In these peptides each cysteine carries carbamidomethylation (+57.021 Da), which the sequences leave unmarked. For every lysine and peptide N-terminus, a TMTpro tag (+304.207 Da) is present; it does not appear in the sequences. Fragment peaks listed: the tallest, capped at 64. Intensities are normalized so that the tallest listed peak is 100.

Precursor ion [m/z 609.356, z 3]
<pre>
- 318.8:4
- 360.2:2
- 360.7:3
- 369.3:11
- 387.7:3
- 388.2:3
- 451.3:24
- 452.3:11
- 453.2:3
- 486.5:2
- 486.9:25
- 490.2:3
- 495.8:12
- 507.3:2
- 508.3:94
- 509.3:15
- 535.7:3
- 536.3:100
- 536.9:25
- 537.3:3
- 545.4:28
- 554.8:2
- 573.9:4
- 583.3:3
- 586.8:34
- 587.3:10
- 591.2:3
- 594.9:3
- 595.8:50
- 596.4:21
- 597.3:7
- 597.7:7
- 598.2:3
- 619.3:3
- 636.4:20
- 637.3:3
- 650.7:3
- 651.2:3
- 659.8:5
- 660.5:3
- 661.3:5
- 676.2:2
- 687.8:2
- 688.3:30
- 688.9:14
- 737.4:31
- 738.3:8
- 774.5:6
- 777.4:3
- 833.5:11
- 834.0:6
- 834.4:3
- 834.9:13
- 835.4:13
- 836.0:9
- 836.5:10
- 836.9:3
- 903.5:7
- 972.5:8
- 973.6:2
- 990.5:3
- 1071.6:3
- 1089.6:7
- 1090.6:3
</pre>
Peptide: VDAAIESVTQGK
How sure: 0.99
Could also be: none in contention
PTMs: only the fixed ones | Calculated mass: 1825.0442 Da | Share of listed intensity explained: 71% | Cleavages seen: 8 of 11 | Protein: N-Acetyl-D-glucosamine ABC transport system, sugar-binding protein (KY5_5199c, A0A291QFC3) | Location: 384-395 | Species: Streptomyces formicae | Neutral mass: 1825.046 Da
Explained peaks:
y4++: 369.3
y1+: 451.3
b7-H2O++: 486.9
b7++: 495.8
y2+: 508.3
y2+ M+1: 509.3
b8-H2O++: 536.3
b8++: 545.4
y8++: 583.3
b9-H2O++: 586.8
b9++: 595.8
y3+: 636.4
y3+ M+1: 637.3
b4+: 661.3
b11++: 688.3
y4+: 737.4
y4+ M+1: 738.3
b5+: 774.5
y5+: 836.5
b6+: 903.5
b7-H2O+: 972.5
b7-H2O+ M+1: 973.6
b7+: 990.5
b8-H2O+: 1071.6
b8+: 1089.6
b8+ M+1: 1090.6

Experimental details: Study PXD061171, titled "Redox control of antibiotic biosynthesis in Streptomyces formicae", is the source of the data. This one is from Streptomyces formicae. Sample conditions: material: whole-cell biomass; medium: SFM agar; time: 5 days growth. Enzymatic digestion was performed using trypsin. Precursors were fragmented using CID; instrument: Orbitrap Eclipse. Fragments were measured at unit resolution, so match them within 0.5 m/z.